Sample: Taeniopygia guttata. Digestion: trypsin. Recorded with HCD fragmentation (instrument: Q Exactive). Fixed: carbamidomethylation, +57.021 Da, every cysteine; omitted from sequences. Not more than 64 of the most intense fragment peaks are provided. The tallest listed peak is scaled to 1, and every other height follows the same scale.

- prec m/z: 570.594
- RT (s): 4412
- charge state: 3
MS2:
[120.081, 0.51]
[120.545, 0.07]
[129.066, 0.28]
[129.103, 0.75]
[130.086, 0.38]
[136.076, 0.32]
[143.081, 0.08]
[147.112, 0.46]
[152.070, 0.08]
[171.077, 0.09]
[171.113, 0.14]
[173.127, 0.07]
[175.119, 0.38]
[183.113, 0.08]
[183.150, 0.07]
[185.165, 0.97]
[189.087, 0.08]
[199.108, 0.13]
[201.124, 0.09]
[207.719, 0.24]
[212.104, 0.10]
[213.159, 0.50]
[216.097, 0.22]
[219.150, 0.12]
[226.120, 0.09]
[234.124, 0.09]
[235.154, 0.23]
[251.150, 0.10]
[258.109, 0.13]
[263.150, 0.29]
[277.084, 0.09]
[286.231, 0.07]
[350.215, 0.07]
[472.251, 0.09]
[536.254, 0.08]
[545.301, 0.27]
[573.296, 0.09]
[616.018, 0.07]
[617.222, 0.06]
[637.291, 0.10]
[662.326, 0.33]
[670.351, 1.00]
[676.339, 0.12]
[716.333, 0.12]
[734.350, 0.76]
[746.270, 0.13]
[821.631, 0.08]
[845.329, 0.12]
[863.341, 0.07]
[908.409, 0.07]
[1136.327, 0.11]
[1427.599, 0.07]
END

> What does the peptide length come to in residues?
Number of residues: 15.

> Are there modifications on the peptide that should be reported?
Yes, it is modified: oxidation on M5 and oxidation on M14.

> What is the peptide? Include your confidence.
GAEEM[+15.9949]ETVIPTDVM[+15.9949]R - confident

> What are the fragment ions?
129.066 b2, 175.119 y1, 258.109 b3, 472.251 y4-CH4SO, 536.254 y4, 573.296 y5-CH4SO, 637.291 y5, 662.326 y11 2+, 670.351 y6-CH4SO, 716.333 y6-H2O, 734.350 y6, 746.270 b7-H2O, 845.329 b8-H2O, 863.341 b8

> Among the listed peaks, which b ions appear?
b2, b3 and b8.

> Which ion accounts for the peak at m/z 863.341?
m/z 863.341 represents b8, namely the first 8 residues (GAEEMETV), charge 1+.

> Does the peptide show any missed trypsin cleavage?
None were missed.

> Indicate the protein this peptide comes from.
protein deglycase (PARK7, H0YWD3), residues 51 to 65.